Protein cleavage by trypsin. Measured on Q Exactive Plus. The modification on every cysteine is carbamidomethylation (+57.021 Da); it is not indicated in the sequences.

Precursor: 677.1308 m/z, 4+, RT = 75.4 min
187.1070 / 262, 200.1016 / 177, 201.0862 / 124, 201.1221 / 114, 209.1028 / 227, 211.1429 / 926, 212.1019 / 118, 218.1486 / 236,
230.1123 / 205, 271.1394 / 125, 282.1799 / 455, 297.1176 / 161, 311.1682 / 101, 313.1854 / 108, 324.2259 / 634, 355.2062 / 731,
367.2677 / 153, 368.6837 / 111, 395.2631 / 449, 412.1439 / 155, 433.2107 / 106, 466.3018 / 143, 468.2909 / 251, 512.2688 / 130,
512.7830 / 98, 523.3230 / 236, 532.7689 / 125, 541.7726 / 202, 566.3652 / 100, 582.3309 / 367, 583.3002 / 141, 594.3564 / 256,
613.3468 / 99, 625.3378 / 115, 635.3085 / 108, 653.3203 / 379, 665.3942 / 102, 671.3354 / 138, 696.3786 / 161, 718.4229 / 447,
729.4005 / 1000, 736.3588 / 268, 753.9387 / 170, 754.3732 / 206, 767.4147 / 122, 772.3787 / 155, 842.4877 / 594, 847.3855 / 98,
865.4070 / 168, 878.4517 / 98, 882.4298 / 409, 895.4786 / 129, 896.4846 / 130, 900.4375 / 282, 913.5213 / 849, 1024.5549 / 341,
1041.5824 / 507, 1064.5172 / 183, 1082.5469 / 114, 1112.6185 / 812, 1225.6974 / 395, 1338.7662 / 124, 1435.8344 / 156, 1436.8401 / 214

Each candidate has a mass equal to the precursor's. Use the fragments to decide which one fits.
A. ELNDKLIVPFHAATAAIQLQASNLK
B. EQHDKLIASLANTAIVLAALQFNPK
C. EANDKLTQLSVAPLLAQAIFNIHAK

Choice C (EANDKLTQLSVAPLLAQAIFNIHAK).

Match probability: 99%
Peaks accounted for: SV internal = 187.1070; AQ internal = 200.1016; b2 = 201.0862; y2-NH3 = 201.1221; HA internal = 209.1028; PL internal = 211.1429; TQ-H2O internal = 212.1019; y2 = 218.1486; TQ internal = 230.1123; AQA internal = 271.1394; APL internal = 282.1799; b3-H2O = 297.1176; LAQ internal = 313.1854; PLL internal = 324.2259; y3 = 355.2062; APLL internal = 395.2631; b4-H2O = 412.1439; y4 = 468.2909; y9-NH3 2+ = 512.7830; PLLAQ internal = 523.3230; b10-H2O 2+ = 541.7726; y5 = 582.3309; PLLAQA internal = 594.3564; y11 2+ = 613.3468; b6-H2O = 653.3203; b6 = 671.3354; y13 2+ = 718.4229; y6 = 729.4005; y14 2+ = 753.9387; b7-H2O = 754.3732; b7 = 772.3787; y7 = 842.4877; b8-H2O = 882.4298; b8 = 900.4375; y8 = 913.5213; y9-NH3 = 1024.5549; y9 = 1041.5824; b10-H2O = 1082.5469; y10 = 1112.6185; y11 = 1225.6974; y13 = 1435.8344; y13 13C = 1436.8401